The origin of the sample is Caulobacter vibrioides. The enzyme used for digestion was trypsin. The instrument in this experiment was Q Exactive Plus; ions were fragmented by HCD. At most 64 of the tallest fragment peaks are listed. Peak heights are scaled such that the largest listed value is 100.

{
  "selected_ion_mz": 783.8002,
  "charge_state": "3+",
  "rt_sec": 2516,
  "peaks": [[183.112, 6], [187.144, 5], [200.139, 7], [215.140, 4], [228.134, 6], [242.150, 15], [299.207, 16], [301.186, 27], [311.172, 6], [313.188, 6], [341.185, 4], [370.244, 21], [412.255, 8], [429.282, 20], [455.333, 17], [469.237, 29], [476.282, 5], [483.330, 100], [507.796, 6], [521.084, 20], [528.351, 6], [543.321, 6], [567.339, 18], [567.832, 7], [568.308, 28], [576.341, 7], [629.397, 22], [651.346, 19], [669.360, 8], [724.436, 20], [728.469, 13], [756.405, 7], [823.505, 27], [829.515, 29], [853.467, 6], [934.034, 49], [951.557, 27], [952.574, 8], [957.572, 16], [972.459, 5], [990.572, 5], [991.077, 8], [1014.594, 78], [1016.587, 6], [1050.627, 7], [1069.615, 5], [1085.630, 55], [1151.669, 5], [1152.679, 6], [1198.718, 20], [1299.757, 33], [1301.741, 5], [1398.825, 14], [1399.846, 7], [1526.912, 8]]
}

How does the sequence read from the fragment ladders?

From precursor m/z 783.8002 and charge 3+, the neutral mass comes to 2348.379 Da.

y series, C-terminal residue first, counted from water plus a proton (19.018):
y(n) 301.186: +282.168 = an unread stretch
y(n) 429.282: +128.096 = K
y(n) 528.351: +99.069 = V
y(n) 629.397: +101.046 = T
y(n) 728.469: +99.072 = V
y(n) 829.515: +101.046 = T
y(n) 957.572: +128.057 = Q
y(n) 1014.594: +57.022 = G
y(n) 1085.630: +71.036 = A
y(n) 1198.718: +113.088 = L/I
y(n) 1299.757: +101.039 = T
y(n) 1398.825: +99.068 = V
Last y -> MH+ (whole peptide): 950.56 = an unread stretch

b ladder, read from the N-terminal end, beginning with a proton (1.007):
b2 200.139: +199.132 = a gap consistent with A + K
b3 299.207: +99.068 = V
b4 370.244: +71.037 = A
b5 483.330: +113.086 = L/I
b(n) 724.436: +241.106 = an unread stretch
b(n) 823.505: +99.069 = V
b(n) 951.557: +128.052 = Q
b(n) 1050.627: +99.070 = V
b(n) 1151.669: +101.042 = T

These steps get as far as [199.132]VAL[241.106]VQVTLAGQTVTVK[282.168], leaving the gaps open. Mass does not tell L from I, so L stands for either.

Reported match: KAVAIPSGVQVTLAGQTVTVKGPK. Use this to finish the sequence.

Gap 199.132 -> KA (199.132)
Gap 241.106 -> PSG (241.106)
Gap 282.168 -> GPK (282.169)
The peptide's calculated mass is 2348.379 Da.

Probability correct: 99%
Fragment assignments: b2-NH3 = 183.11 | int(TL-CO) = 187.14 | b2 = 200.14 | int(TL) = 215.14 | int(VQ) = 228.13 | int(AVA) = 242.15 | b3 = 299.21 | y3 = 301.19 | b4 = 370.24 | b9²⁺ = 412.26 | y4 = 429.28 | a5 = 455.33 | int(PSGVQ) = 469.24 | b10²⁺ = 476.28 | b5 = 483.33 | y10²⁺ = 507.80 | y5 = 528.35 | y11²⁺ = 543.32 | b12-H2O²⁺ = 567.34 | b12-NH3²⁺ = 567.83 | int(PSGVQV) = 568.31 | b12²⁺ = 576.34 | y6 = 629.40 | b8 = 724.44 | y7 = 728.47 | b9 = 823.51 | y8 = 829.52 | y19²⁺ = 934.03 | b10 = 951.56 | y9 = 957.57 | y20²⁺ = 990.57 | y20²⁺ 13C = 991.08 | y10 = 1014.59 | b21-NH3²⁺ = 1016.59 | b11 = 1050.63 | y11 = 1085.63 | b12 = 1151.67 | b12 13C = 1152.68 | y12 = 1198.72 | y13 = 1299.76 | y14 = 1398.83 | y15 = 1526.91